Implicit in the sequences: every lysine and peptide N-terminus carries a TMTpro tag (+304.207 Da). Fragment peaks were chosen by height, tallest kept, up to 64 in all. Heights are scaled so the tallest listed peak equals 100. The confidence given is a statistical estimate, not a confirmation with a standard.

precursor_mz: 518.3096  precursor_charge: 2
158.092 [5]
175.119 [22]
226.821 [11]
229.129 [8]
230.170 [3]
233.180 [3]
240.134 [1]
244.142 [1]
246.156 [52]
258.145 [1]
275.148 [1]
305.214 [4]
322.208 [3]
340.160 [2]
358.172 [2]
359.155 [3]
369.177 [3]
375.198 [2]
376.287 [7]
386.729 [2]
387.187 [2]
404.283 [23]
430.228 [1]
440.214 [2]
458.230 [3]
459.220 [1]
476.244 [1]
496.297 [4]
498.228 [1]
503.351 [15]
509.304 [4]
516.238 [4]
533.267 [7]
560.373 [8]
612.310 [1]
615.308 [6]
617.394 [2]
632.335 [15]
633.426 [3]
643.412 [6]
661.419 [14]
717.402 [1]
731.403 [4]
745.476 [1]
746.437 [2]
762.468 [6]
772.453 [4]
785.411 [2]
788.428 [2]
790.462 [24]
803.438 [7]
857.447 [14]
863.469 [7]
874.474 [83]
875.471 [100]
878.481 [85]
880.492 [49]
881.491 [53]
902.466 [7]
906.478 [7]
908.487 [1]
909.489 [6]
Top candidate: VVGTEAR
Confidence in the match: 0.99
PTMs: only the fixed ones; Explained intensity: 35%; Backbone bonds with an ion: 6 of 6; Neutral mass: 1034.605 Da
Peaks accounted for: y1+ 175.119; y2+ 246.156; y3+ 375.198; y4+ 476.244; y5+ 533.267; y6+ 632.335; b1+ 404.283; b2+ 503.351; b3+ 560.373; b4+ 661.419; b5+ 790.462; y1-NH3+ 158.092; y2-NH3+ 229.129; y3-NH3+ 358.172; y4-H2O+ 458.230; y4-NH3+ 459.220; y5-NH3+ 516.238; y6-NH3+ 615.308; b4-H2O+ 643.412; b5-H2O+ 772.453; a1+ 376.287; a4+ 633.426; a5+ 762.468; prec-H2O++ 509.304; VGT-H2O internal 240.134; VGT internal 258.145; GTEA internal 359.155; VGTE internal 387.187; cleaved tag 305.214

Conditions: Cleavage enzyme: trypsin. Instrument = Orbitrap Fusion Lumos.